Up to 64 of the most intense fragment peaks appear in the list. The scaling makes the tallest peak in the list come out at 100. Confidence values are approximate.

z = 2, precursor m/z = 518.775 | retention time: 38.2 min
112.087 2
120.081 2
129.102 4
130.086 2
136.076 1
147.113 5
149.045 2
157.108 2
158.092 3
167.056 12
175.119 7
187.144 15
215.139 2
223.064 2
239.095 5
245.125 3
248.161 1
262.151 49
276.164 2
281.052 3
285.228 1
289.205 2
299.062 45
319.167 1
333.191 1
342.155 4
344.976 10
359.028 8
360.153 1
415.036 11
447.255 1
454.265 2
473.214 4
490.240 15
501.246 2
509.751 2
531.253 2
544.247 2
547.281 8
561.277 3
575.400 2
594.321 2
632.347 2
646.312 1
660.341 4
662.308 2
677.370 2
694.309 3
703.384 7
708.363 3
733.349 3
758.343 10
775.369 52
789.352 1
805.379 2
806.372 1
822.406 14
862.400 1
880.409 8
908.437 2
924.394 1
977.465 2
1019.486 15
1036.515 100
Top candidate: TINNFQATK (fairly confident)
Modifications: none; Calculated mass: 1035.5349 Da; Share of listed intensity explained: 11%; Bonds covered: 6 of 8; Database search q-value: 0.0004; Precursor neutral mass: 1035.535 Da; Order not shown by the fragments: T1-I2, Q6-A7
Annotation: {"a2": 187.14, "y7": 822.41, "y1": 147.11, "y1-H2O": 129.10, "y6": 708.36, "b2": 215.14, "immonium F": 120.08, "y7-NH3": 805.38, "y5": 594.32, "y1-NH3": 130.09, "y2": 248.16, "y4": 447.26}
Probably mixed in: RFADAVDSR (2+), giving y1 175.12, y2 262.15, b4 490.24, y5 547.28, b5 561.28, b6 660.34, y6 662.31, y7 733.35, b7 775.37, b8 862.40, y8 880.41

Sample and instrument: Spermatostyles microdissected from seminal vesicles, sperm removed, solubilised in Laemmli buffer, separated by SDS-PAGE into 4 slices, in-gel trypsin digestion; nanoLC C18 90 min gradient on Orbitrap Fusion Lumos, data-dependent top-20 CID MS/MS. Proteolysis was carried out with trypsin. Data were collected on Orbitrap Fusion Lumos.